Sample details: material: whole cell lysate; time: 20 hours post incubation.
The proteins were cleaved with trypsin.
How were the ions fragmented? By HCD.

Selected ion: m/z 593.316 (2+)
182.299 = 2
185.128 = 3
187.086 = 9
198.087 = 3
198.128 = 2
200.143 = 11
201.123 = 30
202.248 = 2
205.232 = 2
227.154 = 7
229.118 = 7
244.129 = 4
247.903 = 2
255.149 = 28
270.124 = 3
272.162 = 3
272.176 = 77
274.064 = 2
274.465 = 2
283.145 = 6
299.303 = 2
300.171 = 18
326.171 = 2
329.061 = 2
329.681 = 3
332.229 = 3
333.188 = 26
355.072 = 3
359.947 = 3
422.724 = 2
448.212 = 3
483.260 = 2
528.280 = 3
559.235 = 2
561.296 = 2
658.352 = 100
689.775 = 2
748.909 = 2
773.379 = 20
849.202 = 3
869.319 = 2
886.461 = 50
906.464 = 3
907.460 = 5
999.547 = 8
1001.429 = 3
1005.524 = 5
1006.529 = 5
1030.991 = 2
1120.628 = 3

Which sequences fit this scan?
1) WIIDPIDGTR: very high

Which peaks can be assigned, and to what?
201.123,int. ID-CO
229.118,int. ID
272.176,a2
300.171,b2
326.171,int. IDP
329.681,y6²⁺
333.188,y3
448.212,y4
528.280,b4
561.296,y5
658.352,y6
773.379,y7
886.461,y8
999.547,y9

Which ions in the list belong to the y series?
y3, y4, y5, y6, y7, y8 and y9.